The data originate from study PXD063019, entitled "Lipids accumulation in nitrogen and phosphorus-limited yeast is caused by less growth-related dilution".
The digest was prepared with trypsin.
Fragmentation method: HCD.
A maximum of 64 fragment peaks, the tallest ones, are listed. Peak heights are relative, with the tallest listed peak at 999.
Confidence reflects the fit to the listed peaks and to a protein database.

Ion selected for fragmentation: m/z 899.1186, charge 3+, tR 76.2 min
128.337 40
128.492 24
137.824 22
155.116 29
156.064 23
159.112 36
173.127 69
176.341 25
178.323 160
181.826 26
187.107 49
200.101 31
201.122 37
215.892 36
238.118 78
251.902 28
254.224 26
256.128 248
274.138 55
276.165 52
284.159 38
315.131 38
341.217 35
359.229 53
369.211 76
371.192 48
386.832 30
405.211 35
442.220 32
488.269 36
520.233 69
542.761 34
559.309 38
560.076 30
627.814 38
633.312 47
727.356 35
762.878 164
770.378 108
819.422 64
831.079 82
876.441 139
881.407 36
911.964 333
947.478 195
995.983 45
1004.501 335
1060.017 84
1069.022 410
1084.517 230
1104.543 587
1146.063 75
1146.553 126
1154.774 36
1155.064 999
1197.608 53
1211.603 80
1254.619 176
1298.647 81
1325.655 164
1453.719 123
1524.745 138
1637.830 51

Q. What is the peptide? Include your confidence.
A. VSSITAENAANLAQAGIWQHLDETR
Estimated probability: 99%
Alternatives: none

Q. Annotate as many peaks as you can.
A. {"a2": 159.112, "internal SI-CO": 173.127, "b2": 187.107, "internal AQ": 200.101, "internal SI": 201.122, "b3-H2O": 256.128, "b3": 274.138, "y2": 276.165, "internal AEN": 315.131, "b4-H2O": 369.211, "y3": 405.211, "b5": 488.269, "y4": 520.233, "y8^2": 542.761, "b6": 559.309, "y10^2": 627.814, "y5": 633.312, "y12^2": 727.356, "y13^2": 762.878, "y6": 770.378, "y14^2": 819.422, "y15^2": 876.441, "y7-NH3": 881.407, "y16^2": 911.964, "y17^2": 947.478, "y18-NH3^2": 995.983, "y18^2": 1004.501, "y19-H2O^2": 1060.017, "y19^2": 1069.022, "y8": 1084.517, "y20^2": 1104.543, "b22^2": 1146.063, "y21-NH3^2": 1146.553, "y21^2": 1155.064, "y9": 1197.608, "y22^2": 1211.603, "y10": 1254.619, "y24^2": 1298.647, "y11": 1325.655, "y12": 1453.719, "y13": 1524.745, "y14": 1637.830}